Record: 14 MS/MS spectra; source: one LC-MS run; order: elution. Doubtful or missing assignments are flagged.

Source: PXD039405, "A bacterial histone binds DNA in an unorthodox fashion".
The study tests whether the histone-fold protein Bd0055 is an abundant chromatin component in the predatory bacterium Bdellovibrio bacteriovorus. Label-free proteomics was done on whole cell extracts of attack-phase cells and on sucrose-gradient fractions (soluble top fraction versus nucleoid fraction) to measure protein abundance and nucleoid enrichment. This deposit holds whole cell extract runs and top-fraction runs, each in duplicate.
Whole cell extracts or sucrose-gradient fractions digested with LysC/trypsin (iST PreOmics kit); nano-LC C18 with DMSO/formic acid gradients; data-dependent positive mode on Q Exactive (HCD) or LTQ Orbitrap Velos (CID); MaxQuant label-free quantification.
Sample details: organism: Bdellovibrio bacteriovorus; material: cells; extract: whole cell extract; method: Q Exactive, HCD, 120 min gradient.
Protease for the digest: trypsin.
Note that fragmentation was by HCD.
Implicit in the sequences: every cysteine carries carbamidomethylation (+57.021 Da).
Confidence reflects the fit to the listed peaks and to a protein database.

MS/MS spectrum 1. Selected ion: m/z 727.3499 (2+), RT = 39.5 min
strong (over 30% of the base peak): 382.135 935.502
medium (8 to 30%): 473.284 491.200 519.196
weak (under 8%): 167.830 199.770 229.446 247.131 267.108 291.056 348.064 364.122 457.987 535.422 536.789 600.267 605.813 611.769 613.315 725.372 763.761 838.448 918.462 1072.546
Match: DEHHPLHDLNAR, probability 0.90
Bonds covered: 5 of 11
Labelled peaks:
267.11  int EH
364.12  b(3)-H2O
382.14  b(3)
473.28  y(4)
491.20  a(4)
519.20  b(4)
536.79  y(9)^2+
725.37  y(6)
838.45  y(7)
918.46  y(8)-NH3
935.50  y(8)
1072.55  y(9)

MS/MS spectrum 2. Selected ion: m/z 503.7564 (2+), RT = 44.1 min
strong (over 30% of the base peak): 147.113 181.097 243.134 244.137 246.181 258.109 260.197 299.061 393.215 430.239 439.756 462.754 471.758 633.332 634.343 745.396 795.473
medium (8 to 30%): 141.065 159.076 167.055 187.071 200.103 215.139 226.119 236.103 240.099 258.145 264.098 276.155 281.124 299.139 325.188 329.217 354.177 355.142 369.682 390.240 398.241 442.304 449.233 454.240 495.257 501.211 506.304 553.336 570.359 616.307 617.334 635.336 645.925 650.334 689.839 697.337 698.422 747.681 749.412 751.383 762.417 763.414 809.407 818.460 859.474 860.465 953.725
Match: M[+15.9949]PQQIM[+15.9949]VK, probability 0.99
Bonds covered: 6 of 7
Species: Bdellovibrio bacteriovorus
Labelled peaks:
147.11  y(1)
181.10  b(2)-CH4SO
246.18  y(2)
329.22  y(3)-CH4SO
354.18  int PQQ
355.14  b(3)-H2O
393.22  y(3)
398.24  y(7)-CH4SO^2+
430.24  y(7)^2+
442.30  y(4)-CH4SO
471.76  p-CH4SO^2+
501.21  b(4)
506.30  y(4)
570.36  y(5)-CH4SO
617.33  y(5)-NH3
697.34  b(6)-CH4SO
698.42  y(6)-CH4SO
745.40  y(6)-NH3
762.42  y(6)
795.47  y(7)-CH4SO
859.47  y(7)

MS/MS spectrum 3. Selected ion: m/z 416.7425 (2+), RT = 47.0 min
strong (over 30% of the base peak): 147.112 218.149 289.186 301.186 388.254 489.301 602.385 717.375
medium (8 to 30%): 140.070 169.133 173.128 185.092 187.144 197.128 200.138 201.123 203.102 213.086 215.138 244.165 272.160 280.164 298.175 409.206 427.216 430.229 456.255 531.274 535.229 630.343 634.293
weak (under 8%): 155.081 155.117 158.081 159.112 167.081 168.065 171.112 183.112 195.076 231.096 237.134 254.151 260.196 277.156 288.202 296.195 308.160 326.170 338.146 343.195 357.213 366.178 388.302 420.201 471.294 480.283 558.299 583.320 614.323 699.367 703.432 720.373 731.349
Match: ETITVAAK, probability 0.99
Bonds covered: 7 of 7
Species: Bdellovibrio bacteriovorus
Labelled peaks:
147.11  y(1)
171.11  int VA
187.14  int TI-CO
197.13  int TI-H2O
200.14  y(2)-H2O
201.12  y(2)-NH3
203.10  a(2)
213.09  b(2)-H2O
215.14  int TI
218.15  y(2)
231.10  b(2)
272.16  y(3)-NH3
289.19  y(3)
326.17  b(3)-H2O
343.20  int TVAA
388.25  y(4)
427.22  b(4)-H2O
471.29  y(5)-H2O
489.30  y(5)
602.39  y(6)
703.43  y(7)

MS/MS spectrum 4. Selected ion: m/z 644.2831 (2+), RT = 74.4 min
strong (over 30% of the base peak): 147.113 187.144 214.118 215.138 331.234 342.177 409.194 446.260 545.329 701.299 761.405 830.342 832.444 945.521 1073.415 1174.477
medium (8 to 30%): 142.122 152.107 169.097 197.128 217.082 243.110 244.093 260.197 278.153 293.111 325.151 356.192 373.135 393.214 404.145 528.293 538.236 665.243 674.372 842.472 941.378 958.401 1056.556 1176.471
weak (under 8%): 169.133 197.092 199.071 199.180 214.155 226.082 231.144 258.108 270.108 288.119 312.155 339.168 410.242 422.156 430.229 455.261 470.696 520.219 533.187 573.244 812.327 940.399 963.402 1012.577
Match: LTDQEYEMMK, probability 0.99
Bonds covered: 9 of 9
Species: Bdellovibrio bacteriovorus
Labelled peaks:
147.11  y(1)
187.14  a(2)
197.13  b(2)-H2O
215.14  b(2)
278.15  y(2)
312.16  b(3)-H2O
373.14  int DQE
404.15  int EYE-H2O
409.19  y(3)
422.16  int EYE
470.70  y(7)-H2O^2+
538.24  y(4)
701.30  y(5)
812.33  y(6)-H2O
830.34  y(6)
941.38  y(7)-NH3
958.40  y(7)
1174.48  y(9)

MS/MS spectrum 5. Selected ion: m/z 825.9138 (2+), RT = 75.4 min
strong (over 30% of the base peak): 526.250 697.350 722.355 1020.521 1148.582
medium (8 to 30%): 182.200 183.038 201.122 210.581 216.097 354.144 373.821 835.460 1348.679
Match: SQSSLQGQIGTQNFR, probability 0.65; else SQSSLQGQLGTQNFR, probability 0.25
Labelled peaks, taking the likeliest candidate:
201.12  int SL
216.10  b(2)
722.36  y(6)
1020.52  y(9)
1148.58  y(10)
1348.68  y(12)

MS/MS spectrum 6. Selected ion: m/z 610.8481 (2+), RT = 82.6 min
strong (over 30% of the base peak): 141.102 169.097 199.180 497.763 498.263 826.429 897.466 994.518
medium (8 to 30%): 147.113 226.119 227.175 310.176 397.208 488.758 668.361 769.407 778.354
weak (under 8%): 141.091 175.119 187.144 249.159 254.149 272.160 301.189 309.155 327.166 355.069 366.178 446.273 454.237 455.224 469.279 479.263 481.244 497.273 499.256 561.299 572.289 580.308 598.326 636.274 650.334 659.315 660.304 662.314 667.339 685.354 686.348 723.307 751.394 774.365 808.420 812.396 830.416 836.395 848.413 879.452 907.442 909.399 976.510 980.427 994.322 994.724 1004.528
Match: LIPAGTGLTSYK, probability 0.99
Bonds covered: 8 of 11
Species: Bdellovibrio bacteriovorus
Labelled peaks:
141.10  int PA-CO
147.11  y(1)
169.10  int PA
199.18  a(2)
226.12  int PAG
227.18  b(2)
254.15  int TGL-H2O
272.16  int TGL
310.18  y(2)
327.17  int PAGT
397.21  y(3)
488.76  y(10)-H2O^2+
497.27  int PAGTGL
497.76  y(10)^2+
498.26  y(10)^2+ isotope
668.36  y(6)
751.39  y(7)-H2O
769.41  y(7)
808.42  y(8)-H2O
826.43  y(8)
879.45  y(9)-H2O
897.47  y(9)
976.51  y(10)-H2O
994.52  y(10)

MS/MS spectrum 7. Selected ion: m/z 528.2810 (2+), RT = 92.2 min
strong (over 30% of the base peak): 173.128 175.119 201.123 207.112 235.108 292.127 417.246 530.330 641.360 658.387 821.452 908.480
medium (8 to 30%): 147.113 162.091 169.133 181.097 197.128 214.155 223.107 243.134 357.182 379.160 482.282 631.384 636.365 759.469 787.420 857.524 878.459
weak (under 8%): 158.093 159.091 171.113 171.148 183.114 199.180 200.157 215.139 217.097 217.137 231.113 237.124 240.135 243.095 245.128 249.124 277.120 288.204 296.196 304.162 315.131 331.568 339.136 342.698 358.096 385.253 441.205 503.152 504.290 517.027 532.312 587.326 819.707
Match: FSYQLIER, probability 0.99
Bonds covered: 7 of 7
Species: Bdellovibrio bacteriovorus
Labelled peaks:
158.09  y(1)-NH3
175.12  y(1)
207.11  a(2)
215.14  int IE-CO
217.10  b(2)-H2O
235.11  b(2)
243.13  int IE
292.13  int YQ
304.16  y(2)
379.16  int SYQ
417.25  y(3)
530.33  y(4)
641.36  y(5)-NH3
658.39  y(5)
821.45  y(6)
908.48  y(7)

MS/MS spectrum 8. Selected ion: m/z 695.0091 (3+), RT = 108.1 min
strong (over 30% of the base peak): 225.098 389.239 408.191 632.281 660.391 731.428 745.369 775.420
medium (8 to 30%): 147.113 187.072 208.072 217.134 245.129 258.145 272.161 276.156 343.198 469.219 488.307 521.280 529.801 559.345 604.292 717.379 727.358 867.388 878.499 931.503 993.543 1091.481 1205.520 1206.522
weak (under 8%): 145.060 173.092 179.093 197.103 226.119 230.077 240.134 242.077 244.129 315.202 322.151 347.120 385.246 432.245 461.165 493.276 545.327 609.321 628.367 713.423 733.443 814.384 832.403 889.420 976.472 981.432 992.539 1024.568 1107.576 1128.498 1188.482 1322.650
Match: SHPFYISGSDNFATAVIEK, probability 0.99
Bonds covered: 17 of 18
Species: Bdellovibrio bacteriovorus
Labelled peaks:
145.06  int SG
147.11  y(1)
173.09  int AT
197.10  a(2)
217.13  int PF-CO
225.10  b(2)
226.12  int ATA-H2O
230.08  int DN
244.13  int ATA
245.13  int PF
258.15  y(2)-H2O
272.16  int TAV
276.16  y(2)
322.15  b(3)
343.20  int ATAV
347.12  int SGSD
385.25  int TAVI
389.24  y(3)
408.19  int PFY
469.22  b(4)
488.31  y(4)
559.35  y(5)
604.29  a(5)
632.28  b(5)
660.39  y(6)
713.42  y(7)-H2O
727.36  b(6)-H2O
731.43  y(7)
745.37  b(6)
814.38  b(7)-H2O
832.40  b(7)
878.50  y(8)
889.42  b(8)
992.54  y(9)
1091.48  b(10)
1107.58  y(10)
1205.52  b(11)
1206.52  b(11) isotope

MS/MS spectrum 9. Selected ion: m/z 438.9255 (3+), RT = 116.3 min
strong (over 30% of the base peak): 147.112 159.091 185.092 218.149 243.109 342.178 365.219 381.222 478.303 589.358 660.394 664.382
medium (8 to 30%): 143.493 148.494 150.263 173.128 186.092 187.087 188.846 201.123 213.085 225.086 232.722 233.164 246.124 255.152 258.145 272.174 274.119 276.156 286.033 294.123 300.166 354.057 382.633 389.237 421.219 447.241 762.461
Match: NQVVTLASIIEK, probability 0.99
Bonds covered: 7 of 11
Species: Bdellovibrio bacteriovorus
Labelled peaks:
147.11  y(1)
243.11  b(2)
258.15  y(2)-H2O
276.16  y(2)
342.18  b(3)
389.24  y(3)
589.36  y(5)
660.39  y(6)

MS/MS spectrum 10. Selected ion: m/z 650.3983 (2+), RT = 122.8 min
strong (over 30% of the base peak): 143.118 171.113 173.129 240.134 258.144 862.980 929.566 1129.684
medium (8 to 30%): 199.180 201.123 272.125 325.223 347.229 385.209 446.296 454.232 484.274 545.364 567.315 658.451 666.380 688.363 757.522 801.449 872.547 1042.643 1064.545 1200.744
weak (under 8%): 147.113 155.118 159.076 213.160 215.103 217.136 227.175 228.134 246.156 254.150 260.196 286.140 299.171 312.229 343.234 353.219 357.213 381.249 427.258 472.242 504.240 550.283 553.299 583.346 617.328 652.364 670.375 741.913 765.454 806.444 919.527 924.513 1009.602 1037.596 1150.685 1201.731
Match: VASIGDVIVVSIK, probability 0.99
Bonds covered: 11 of 12
Species: Bdellovibrio bacteriovorus
Labelled peaks:
143.12  a(2)
147.11  y(1)
159.08  int AS
171.11  b(2)
173.13  int SI-CO
201.12  int SI
213.16  int VI
215.10  int DV
240.13  b(3)-H2O
258.14  b(3)
260.20  y(2)
272.13  int GDV
286.14  int IGD
312.23  int VIV
347.23  y(3)
353.22  b(4)-H2O
385.21  int IGDV
427.26  int DVIV
446.30  y(4)
545.36  y(5)
658.45  y(6)
757.52  y(7)
872.55  y(8)
929.57  y(9)
1042.64  y(10)
1129.68  y(11)

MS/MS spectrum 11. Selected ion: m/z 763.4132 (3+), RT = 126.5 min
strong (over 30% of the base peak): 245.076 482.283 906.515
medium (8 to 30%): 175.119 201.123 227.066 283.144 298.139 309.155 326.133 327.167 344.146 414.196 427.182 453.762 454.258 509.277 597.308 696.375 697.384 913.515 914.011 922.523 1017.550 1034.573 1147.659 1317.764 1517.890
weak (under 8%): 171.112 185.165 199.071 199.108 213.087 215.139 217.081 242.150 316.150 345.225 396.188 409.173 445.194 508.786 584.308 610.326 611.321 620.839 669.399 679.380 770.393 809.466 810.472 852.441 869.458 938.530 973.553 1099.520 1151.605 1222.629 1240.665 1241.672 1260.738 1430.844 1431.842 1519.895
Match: EDVTPTQSLGLLQPLVDHGIR, probability 0.99
Bonds covered: 16 of 20
Species: Bdellovibrio bacteriovorus
Labelled peaks:
171.11  int LG
175.12  y(1)
199.11  int TP
201.12  int VT
217.08  a(2)
227.07  b(2)-H2O
242.15  int LQ
245.08  b(2)
309.16  int PTQ-H2O
316.15  a(3)
326.13  b(3)-H2O
327.17  int PTQ
344.15  b(3)
345.23  y(3)
414.20  int PTQS
427.18  b(4)-H2O
445.19  b(4)
453.76  y(8)^2+
482.28  y(4)
508.79  y(9)-H2O^2+
509.28  y(9)-NH3^2+
584.31  int PTQSLG
597.31  y(5)
696.38  y(6)
809.47  y(7)
906.52  y(8)
913.52  y(17)-H2O^2+
914.01  y(17)-NH3^2+
922.52  y(17)^2+
1017.55  y(9)-NH3
1034.57  y(9)
1147.66  y(10)
1260.74  y(11)
1317.76  y(12)
1430.84  y(13)
1431.84  y(13) isotope
1517.89  y(14)

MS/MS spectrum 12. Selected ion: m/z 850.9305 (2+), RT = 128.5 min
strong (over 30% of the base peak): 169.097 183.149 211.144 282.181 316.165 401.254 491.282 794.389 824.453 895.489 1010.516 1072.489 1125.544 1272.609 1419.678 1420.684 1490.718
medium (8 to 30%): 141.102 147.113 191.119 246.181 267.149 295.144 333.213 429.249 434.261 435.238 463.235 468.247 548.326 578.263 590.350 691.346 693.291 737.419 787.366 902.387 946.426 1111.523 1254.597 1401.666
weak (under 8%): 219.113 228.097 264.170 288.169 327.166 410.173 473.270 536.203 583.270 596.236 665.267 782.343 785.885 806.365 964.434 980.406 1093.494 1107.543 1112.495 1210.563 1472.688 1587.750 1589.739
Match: LPAFFDDASFVGTSVK, probability 0.99
Bonds covered: 15 of 15
Species: Bdellovibrio bacteriovorus
Labelled peaks:
141.10  int PA-CO
147.11  y(1)
169.10  int PA
183.15  a(2)
191.12  int AF-CO
211.14  b(2)
219.11  int AF
246.18  y(2)
264.17  b(3)-H2O
267.15  int FF-CO
282.18  b(3)
295.14  int FF
316.17  int PAF
333.21  y(3)
401.25  a(4)
410.17  int FFD
429.25  b(4)
434.26  y(4)
463.24  int PAFF
473.27  y(5)-H2O
491.28  y(5)
578.26  int PAFFD
590.35  y(6)
691.35  b(6)
693.29  int PAFFDD
737.42  y(7)
794.39  y(15)^2+
806.37  b(7)
824.45  y(8)
895.49  y(9)
946.43  b(9)-H2O
964.43  b(9)
1010.52  y(10)
1093.49  b(10)-H2O
1125.54  y(11)
1254.60  y(12)-H2O
1272.61  y(12)
1401.67  y(13)-H2O
1419.68  y(13)
1420.68  y(13) isotope
1490.72  y(14)
Apparently also in the isolation window: ISFNAGETNASTSSLGIDGFDFSSK/3 at m/z 851.40, with y(4) 468.25, y(5) 583.27, y(7) 787.37, y(8) 902.39, y(10) 1072.49

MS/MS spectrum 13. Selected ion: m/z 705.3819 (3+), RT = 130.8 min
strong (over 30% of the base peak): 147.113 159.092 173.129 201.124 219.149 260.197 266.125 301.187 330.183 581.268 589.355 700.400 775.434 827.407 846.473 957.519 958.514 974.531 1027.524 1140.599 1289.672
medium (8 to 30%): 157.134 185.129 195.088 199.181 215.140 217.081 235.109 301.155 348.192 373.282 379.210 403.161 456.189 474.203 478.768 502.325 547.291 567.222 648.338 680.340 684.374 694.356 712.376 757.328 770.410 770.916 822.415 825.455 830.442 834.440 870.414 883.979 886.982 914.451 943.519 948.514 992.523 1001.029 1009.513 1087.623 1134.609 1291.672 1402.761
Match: LSFVAGHLSDIQAWSEILK, probability 0.99
Bonds covered: 16 of 18
Species: Bdellovibrio bacteriovorus
Labelled peaks:
147.11  y(1)
159.09  imm(W)
173.13  a(2)
195.09  int GH
201.12  b(2)
217.08  int SE
235.11  int SF
260.20  y(2)
266.13  int AGH
330.18  b(3)-H2O
348.19  b(3)
373.28  y(3)
379.21  int AGHL
403.16  int WSE
478.77  y(8)-H2O^2+
502.33  y(4)
589.36  y(5)
712.38  b(7)
770.41  y(13)^2+
770.92  y(13)^2+ isotope
775.43  y(6)
825.46  b(8)
834.44  y(15)^2+
846.47  y(7)
883.98  y(16)^2+
948.51  y(17)-H2O^2+
957.52  y(17)^2+
974.53  y(8)
992.52  y(18)-NH3^2+
1001.03  y(18)^2+
1009.51  b(10)-H2O
1027.52  b(10)
1087.62  y(9)
1140.60  b(11)
1289.67  y(11)
1402.76  y(12)

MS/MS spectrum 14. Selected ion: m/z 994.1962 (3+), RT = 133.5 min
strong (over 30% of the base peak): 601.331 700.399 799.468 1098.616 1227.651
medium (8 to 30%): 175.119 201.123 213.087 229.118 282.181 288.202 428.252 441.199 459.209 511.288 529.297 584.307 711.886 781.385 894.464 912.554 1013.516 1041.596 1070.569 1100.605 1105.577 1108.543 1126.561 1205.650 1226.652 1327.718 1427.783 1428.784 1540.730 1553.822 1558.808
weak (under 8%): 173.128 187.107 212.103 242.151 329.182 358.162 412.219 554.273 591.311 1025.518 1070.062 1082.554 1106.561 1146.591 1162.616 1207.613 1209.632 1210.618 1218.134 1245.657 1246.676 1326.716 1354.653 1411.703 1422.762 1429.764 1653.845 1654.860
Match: VSIQTPPGSGASLNLMTVEGEIVVPSELR, probability 0.99
Bonds covered: 17 of 28
Species: Bdellovibrio bacteriovorus
Labelled peaks:
173.13  int SI-CO
175.12  y(1)
187.11  b(2)
201.12  int SI
229.12  int VE
242.15  int IQ
282.18  b(3)-H2O
288.20  y(2)
329.18  int SIQ
428.25  b(4)
511.29  b(5)-H2O
529.30  b(5)
584.31  y(5)-NH3
601.33  y(5)
700.40  y(6)
799.47  y(7)
894.46  y(26)^3+
912.55  y(8)
1041.60  y(9)
1082.55  b(12)
1098.62  y(10)
1209.63  y(11)-H2O
1210.62  y(11)-NH3
1218.13  y(24)-NH3^2+
1226.65  y(24)^2+
1227.65  y(11)
1326.72  y(12)
1327.72  y(12) isotope
1422.76  b(15)
1427.78  y(13)
1428.78  y(13) isotope
1553.82  b(16)
1558.81  y(14)
1654.86  b(17)